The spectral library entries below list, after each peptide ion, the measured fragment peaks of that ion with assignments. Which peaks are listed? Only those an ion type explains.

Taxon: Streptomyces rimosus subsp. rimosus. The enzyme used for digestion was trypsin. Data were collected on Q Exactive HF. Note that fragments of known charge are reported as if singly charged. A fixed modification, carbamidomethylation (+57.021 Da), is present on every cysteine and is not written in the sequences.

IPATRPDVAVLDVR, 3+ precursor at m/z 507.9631
(274.19 100) [y2], (1408.79 86) [y13], (1311.74 52) [y12], (185.17 34) [int VL-CO],
(183.15 27) [a2], (638.33 26) [int PATRPD], (1240.71 17) [y11], (175.12 17) [y1],
(213.16 12) [int VL], (502.30 10) [y4], (211.14 9) [b2], (141.10 8) [int PA-CO],
(601.37 8) [y5], (771.47 8) [y7], (169.10 6) [int PA], (983.55 5) [y9]
Probability correct: 0.99

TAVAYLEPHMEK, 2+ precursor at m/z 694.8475
(173.09 100) [b2], (641.31 100) [y5], (272.16 51) [b3], (1117.54 46) [y9],
(145.10 42) [a2], (147.11 41) [y1], (129.10 39) [y1-H2O], (1046.50 36) [y8],
(883.43 36) [y7], (136.08 26) [immonium Y], (110.07 22) [immonium H], (770.35 21) [y6],
(130.09 20) [y1-NH3], (343.20 16) [b4], (544.26 15) [y4], (235.12 15) [int PH],
(495.21 13) [int EPHM]
Probability correct: 0.99